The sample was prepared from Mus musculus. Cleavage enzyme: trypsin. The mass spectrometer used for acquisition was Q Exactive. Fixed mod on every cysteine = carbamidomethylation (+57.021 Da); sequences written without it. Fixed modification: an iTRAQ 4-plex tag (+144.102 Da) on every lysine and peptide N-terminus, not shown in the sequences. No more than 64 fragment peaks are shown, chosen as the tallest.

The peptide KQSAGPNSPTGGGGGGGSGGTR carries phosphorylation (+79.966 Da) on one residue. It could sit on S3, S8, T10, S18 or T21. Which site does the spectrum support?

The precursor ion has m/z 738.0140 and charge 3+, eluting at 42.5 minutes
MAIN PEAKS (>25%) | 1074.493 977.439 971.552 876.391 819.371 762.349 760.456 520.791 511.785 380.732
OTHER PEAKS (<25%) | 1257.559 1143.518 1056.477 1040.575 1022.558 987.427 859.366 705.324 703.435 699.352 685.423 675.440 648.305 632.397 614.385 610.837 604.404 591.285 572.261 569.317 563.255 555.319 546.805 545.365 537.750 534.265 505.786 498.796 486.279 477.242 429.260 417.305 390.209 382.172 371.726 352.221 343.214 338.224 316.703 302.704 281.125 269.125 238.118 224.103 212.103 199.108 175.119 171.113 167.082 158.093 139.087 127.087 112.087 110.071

ion(s): y14(2+) at 537.750, y13 at 977.439 and y14 at 1074.493 | fits: S8 | does not fit: T10. Ion(s) b5(2+) at 380.732, b5 at 760.456 and b7 at 971.552: match for S8, no match for S3. When tested against y11 at 819.371, y12 at 876.391 and y14 at 1074.493, the placement at S8 holds and the placement at S18 does not. The modification is located at S8, i.e. KQSAGPNS[Phospho]PTGGGGGGGSGGTR.

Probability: 99%
Labelled peaks: 175.119 is y1; 390.209 is y4; 477.242 is y5; 534.265 is y6; 591.285 is y7; 648.305 is y8; 705.324 is y9; 762.349 is y10; 819.371 is y11; 876.391 is y12; 977.439 is y13; 1074.493 is y14; 537.750 is y14(2+); 417.305 is b1; 545.365 is b2; 632.397 is b3; 316.703 is b3(2+); 703.435 is b4; 352.221 is b4(2+); 760.456 is b5; 380.732 is b5(2+); 429.260 is b6(2+); 971.552 is b7; 486.279 is b7(2+); 158.093 is y1-17; 859.366 is y12-17; 1056.477 is y14-18; 1143.518 is y15-98; 572.261 is y15-98(2+); 1257.559 is y16-98; 614.385 is b3-18; 685.423 is b4-18; 343.214 is b4-18(2+); 371.726 is b5-18(2+); 1040.575 is b8-98; 520.791 is b8-98(2+); 569.317 is b9-98(2+); 604.404 is a3; 675.440 is a4; 171.113 is PT-28 internal; 199.108 is PT internal; 212.103 is PN internal; 269.125 is GPN internal; 112.087 is R-17 immonium